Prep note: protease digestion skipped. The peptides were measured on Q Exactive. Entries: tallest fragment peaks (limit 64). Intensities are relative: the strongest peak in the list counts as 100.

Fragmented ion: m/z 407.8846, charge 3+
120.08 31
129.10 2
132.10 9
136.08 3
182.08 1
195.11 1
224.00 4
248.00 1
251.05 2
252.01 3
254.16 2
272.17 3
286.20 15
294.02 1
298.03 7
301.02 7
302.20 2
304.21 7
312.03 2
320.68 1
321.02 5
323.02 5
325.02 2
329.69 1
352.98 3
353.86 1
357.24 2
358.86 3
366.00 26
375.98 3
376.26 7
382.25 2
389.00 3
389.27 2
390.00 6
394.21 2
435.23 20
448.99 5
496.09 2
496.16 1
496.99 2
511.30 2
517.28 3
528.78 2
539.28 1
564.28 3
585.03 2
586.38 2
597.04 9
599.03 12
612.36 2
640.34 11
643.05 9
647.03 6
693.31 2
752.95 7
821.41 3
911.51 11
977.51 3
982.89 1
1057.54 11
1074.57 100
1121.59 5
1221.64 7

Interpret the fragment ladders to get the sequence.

The uncharged mass of the precursor at m/z 407.8846 (3+) is 1220.632 Da.

y series, reading in from the C-terminus, initial value water plus a proton (19.018):
y1 182.08: +163.06 = Y
y3 435.23: +253.15 = tentatively P + R, order unknown
y4 564.28: +129.05 = E
y5 693.31: +129.03 = E
y6 821.41: +128.10 = K
y7 977.51: +156.10 = R
y8 1074.57: +97.06 = P
From: last y ion; to: whole peptide (MH+); difference: 147.07 = F

What the steps support is FPRKEE[gap 253.15]Y; they leave the rest open.

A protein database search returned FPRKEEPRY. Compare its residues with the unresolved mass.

- PR: calculated 253.154, observed 253.15
Calculated mass 1220.630 Da; observed 1220.632 Da.

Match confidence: 0.99
Peak identities: {"136.08": "imm Y", "182.08": "y1", "320.68": "b5-H2O 2+", "329.69": "b5 2+", "358.86": "y8 3+", "382.25": "internal PRK", "394.21": "b6 2+", "435.23": "y3", "511.30": "internal PRKE", "528.78": "y8-H2O 2+", "564.28": "y4", "640.34": "internal PRKEE", "693.31": "y5", "821.41": "y6", "977.51": "y7", "1057.54": "y8-NH3", "1074.57": "y8", "1221.64": "precursor"}